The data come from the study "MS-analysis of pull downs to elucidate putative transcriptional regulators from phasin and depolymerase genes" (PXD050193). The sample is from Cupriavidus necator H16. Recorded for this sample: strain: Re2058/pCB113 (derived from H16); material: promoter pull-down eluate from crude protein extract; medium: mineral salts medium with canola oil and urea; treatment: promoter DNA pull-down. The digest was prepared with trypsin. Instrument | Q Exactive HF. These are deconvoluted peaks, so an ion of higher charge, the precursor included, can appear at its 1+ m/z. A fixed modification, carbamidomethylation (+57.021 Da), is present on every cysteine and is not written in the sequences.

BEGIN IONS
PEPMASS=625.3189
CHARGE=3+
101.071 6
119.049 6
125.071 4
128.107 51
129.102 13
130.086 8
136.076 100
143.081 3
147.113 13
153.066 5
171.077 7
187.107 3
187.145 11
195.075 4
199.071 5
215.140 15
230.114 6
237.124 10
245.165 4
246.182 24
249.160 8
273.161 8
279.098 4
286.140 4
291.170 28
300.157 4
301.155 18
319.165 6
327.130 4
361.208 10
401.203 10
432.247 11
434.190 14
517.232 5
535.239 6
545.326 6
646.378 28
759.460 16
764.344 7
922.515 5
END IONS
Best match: (+42.01)-LYDTQTSTYITLADVK
Estimated confidence: 0.85
Also possible: none of these (prob. 0.15)
Modified residues: acetylation on the N-terminus; Molecular formula: C84H132N18O30; Theoretical neutral mass: 1872.9357 Da; Precursor error: -0.4 ppm; Matched intensity: 86%; Backbone bonds with an ion: 12 of 15; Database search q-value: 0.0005; From protein: Polyhydroxyalkanoate synthesis repressor PhaR (phaR, Q0KBP6); Position in protein: 20-35; Taxon: Cupriavidus necator; Observed mass: 1872.935 Da
Marked peaks: 147.113 y1, 246.182 y2, 361.208 y3, 432.247 y4, 545.326 y5, 646.378 y6, 759.460 y7, 922.515 y8, 319.165 b2, 434.190 b3, 535.239 b4, 764.344 b6, 129.102 y1-18, 130.086 y1-17, 301.155 b2-18, 517.232 b4-18, 128.107 a1, 291.170 a2, 187.145 int. IT-28, 215.140 int. IT, 230.114 int. TQ, 279.098 int. YD, 286.140 int. ADV, 300.157 int. LAD, 401.203 int. TLAD, 101.071 imm(Q), 136.076 imm(Y)